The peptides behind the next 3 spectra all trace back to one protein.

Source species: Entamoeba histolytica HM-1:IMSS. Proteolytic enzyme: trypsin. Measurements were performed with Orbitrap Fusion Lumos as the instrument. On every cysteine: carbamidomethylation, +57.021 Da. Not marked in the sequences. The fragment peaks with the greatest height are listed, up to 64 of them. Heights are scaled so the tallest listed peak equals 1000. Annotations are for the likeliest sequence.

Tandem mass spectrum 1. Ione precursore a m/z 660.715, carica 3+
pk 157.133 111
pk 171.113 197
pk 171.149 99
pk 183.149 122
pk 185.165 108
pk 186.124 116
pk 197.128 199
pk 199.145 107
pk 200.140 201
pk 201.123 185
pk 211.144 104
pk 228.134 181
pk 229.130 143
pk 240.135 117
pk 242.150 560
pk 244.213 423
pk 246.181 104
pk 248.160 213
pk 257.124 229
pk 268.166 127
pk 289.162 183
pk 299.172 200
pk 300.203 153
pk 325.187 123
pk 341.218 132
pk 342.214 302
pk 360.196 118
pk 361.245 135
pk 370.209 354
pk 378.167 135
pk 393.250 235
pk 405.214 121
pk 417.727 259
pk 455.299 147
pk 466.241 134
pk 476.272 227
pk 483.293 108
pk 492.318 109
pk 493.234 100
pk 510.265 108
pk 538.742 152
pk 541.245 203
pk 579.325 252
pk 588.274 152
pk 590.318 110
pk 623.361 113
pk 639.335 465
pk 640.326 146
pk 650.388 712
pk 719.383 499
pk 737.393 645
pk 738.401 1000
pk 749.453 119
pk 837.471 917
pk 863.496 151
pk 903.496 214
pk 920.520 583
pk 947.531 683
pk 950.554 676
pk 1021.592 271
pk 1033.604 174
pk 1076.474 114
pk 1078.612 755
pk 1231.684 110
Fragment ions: 197.128 y3^2; 200.140 a2; 228.134 b2; 246.181 y2; 360.196 b7-H2O^2; 393.250 y3; 405.214 int. GTVF; 417.727 b8^2; 466.241 b4; 492.318 y4; 579.325 b5; 650.388 y6; 719.383 b7-H2O; 737.393 b7; 749.453 y7; 863.496 y8; 903.496 y9-NH3; 920.520 y9; 947.531 b9; 1033.604 y10; 1231.684 b12
Call: NITHLASPLLGNVGTVFVK
Assignment confidence: very high
Likely also present: GALGALVVYDITK, 2+, precursor 660.38. Ions: 242.150 b3; 248.160 y2; 299.172 b4; 361.245 y3; 370.209 b5; 476.272 y4; 483.293 b6; 639.335 y5; 738.401 y6; 837.471 y7; 950.554 y8; 1021.592 y9; 1078.612 y10

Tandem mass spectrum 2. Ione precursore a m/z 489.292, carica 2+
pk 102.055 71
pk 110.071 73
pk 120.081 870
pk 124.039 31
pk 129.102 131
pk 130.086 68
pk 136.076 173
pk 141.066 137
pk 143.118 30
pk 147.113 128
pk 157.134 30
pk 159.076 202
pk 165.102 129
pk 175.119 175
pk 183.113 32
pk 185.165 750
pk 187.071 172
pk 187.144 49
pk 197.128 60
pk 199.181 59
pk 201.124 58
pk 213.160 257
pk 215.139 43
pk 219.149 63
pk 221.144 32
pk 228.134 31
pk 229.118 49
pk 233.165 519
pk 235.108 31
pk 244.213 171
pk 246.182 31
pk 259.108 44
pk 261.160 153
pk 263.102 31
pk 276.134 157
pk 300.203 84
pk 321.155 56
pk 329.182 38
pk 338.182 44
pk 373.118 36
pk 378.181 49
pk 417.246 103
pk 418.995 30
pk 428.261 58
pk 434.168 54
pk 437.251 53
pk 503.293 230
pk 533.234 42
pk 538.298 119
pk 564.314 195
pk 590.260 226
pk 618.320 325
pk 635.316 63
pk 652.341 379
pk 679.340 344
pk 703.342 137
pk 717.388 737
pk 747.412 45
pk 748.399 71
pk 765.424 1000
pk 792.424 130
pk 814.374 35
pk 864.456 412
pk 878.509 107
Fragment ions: 136.076 immonium Y; 175.119 y1; 185.165 a2; 213.160 b2; 321.155 y2-NH3; 329.182 int. LNT; 338.182 y2; 437.251 y3; 538.298 y4; 635.316 y5-NH3; 652.341 y5; 747.412 y6-H2O; 748.399 y6-NH3; 765.424 y6; 878.509 y7
Call: VILNTVYR
Assignment confidence: very high
Likely also present: IFVDNTIR, 2+, precursor 489.28. Ions: 261.160 b2; 503.293 y4; 618.320 y5; 717.388 y6; 864.456 y7

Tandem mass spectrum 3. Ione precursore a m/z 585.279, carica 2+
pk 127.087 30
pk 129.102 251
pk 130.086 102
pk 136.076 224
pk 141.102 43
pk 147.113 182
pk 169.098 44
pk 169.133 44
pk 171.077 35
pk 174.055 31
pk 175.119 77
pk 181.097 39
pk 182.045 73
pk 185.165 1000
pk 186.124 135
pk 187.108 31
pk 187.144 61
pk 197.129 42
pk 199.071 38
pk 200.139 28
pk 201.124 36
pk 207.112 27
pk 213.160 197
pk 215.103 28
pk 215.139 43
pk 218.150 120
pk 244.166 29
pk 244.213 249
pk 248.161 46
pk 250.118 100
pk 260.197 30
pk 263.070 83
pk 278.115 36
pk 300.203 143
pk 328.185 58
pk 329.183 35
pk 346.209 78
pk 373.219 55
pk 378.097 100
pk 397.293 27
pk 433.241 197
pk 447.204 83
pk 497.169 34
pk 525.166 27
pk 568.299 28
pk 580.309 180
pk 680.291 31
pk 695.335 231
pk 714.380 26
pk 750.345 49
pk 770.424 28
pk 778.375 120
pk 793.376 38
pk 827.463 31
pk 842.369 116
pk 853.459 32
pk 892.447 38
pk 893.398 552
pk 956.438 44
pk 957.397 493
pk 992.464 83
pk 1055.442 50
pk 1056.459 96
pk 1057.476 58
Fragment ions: 129.102 y1-H2O; 130.086 y1-NH3; 147.113 y1; 185.165 a2; 187.108 int. VD-CO; 200.139 y2-H2O; 201.124 y2-NH3; 213.160 b2; 215.103 int. VD; 218.150 y2; 263.070 int. DM(ox); 328.185 b3; 329.183 y3-NH3; 346.209 y3; 378.097 int. DM(ox)D; 433.241 y4; 497.169 int. M(ox)DFS; 525.166 int. DM(ox)DF; 580.309 y5; 695.335 y6; 778.375 y7-CH4SO; 842.369 y7; 893.398 y8-CH4SO; 957.397 y8; 992.464 y9-CH4SO; 1056.459 y9
Call: LVDM(ox)DFSQAK
Assignment confidence: very high

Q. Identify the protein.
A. acetyl-CoA carboxytransferase (EHI_082530, C4M6A4).

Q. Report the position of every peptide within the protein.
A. VILNTVYR (167-174), LVDMDFSQAK (1039-1048), NITHLASPLLGNVGTVFVK (1168-1186).

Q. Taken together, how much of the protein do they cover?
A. In residues: 37 of 1244, or 3%.